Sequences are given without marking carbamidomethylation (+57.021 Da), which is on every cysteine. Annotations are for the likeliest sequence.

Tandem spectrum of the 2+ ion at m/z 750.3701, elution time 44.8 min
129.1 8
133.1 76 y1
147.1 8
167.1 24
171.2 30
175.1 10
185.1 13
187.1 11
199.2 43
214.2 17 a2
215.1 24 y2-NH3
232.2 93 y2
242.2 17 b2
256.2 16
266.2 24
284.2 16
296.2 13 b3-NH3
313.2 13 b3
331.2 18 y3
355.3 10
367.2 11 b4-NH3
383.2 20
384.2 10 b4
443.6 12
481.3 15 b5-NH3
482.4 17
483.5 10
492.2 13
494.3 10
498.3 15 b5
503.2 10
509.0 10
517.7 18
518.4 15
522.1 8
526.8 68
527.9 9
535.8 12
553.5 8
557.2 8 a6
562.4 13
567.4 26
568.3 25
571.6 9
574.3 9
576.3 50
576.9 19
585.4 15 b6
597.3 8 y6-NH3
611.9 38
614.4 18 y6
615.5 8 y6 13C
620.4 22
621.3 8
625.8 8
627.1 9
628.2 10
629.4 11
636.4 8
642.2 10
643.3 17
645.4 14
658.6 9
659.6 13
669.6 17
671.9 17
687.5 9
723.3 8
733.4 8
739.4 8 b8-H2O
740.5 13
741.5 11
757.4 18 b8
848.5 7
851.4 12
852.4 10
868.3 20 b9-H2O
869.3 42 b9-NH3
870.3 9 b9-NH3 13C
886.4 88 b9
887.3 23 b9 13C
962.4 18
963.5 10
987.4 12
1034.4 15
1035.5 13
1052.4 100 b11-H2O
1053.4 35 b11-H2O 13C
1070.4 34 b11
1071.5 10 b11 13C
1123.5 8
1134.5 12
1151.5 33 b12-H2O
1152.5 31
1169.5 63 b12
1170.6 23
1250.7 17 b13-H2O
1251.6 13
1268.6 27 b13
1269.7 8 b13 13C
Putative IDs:
1. QIAANSGDEPSVVVN, 0.99
Monoisotopic mass: 1498.7264 Da | Explained intensity: 47% | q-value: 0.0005 | Neutral mass: 1498.726 Da | Order not shown by the fragments: Q1-I2, G7-D8, P10-S11

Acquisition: The protease used was trypsin. The fragmentation method was HCD, and the measurements were made on Orbitrap Fusion. Fragments were measured at unit resolution, so match them within 0.5 m/z.